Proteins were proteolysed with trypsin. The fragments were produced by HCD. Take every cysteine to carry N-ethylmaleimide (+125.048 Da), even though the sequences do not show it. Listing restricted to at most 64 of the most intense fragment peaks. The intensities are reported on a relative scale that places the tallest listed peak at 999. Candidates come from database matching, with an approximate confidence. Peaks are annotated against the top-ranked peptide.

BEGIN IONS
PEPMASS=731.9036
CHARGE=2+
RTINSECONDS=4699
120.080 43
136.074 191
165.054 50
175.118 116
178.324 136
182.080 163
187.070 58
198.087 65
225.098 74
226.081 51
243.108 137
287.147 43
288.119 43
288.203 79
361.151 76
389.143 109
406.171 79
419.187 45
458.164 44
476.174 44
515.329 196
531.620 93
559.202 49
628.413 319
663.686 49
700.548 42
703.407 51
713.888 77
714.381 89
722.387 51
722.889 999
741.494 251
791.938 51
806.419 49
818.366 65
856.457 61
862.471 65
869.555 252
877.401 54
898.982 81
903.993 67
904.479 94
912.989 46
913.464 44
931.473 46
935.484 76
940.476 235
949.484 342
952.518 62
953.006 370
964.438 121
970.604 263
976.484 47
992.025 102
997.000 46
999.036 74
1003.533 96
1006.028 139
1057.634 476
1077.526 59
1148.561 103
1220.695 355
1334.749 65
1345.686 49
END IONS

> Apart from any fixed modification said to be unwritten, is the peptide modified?
Negative.

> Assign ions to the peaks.
175.118 -> y1, 288.203 -> y2, 515.329 -> y4, 628.413 -> y5, 741.494 -> y6, 869.555 -> y7, 970.604 -> y8, 1057.634 -> y9, 1220.695 -> y10, 1334.749 -> y11, 243.108 -> b2, 406.171 -> b3, 225.098 -> b2-H2O, 226.081 -> b2-NH3, 389.143 -> b3-NH3, 476.174 -> b4-NH3, 818.366 -> b7-NH3, 136.074 -> imm Y

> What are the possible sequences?
QNYSTQILNILR
Conf.: near certain

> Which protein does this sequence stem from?
BY PROTMAP: gi|472583803|gb|EMS21427.1| glycoside hydrolase family 5 protein [Rhodosporidium toruloides NP11] gi|647402220|emb|CDR48502.1| RHTO0S18e01464g1_1 [Rhodosporidium toruloides] (FGENESH: predicted gene_4.74, A0A0K3CCY2, Rhodotorula toruloides), residues 537 to 548; it is shared, with other genes numbering 1.

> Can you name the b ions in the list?
b2 and b3.

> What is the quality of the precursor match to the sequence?
The theoretical value, m/z 731.9043, yields a relative error of -0.9 ppm.

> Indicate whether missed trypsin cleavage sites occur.
There are none.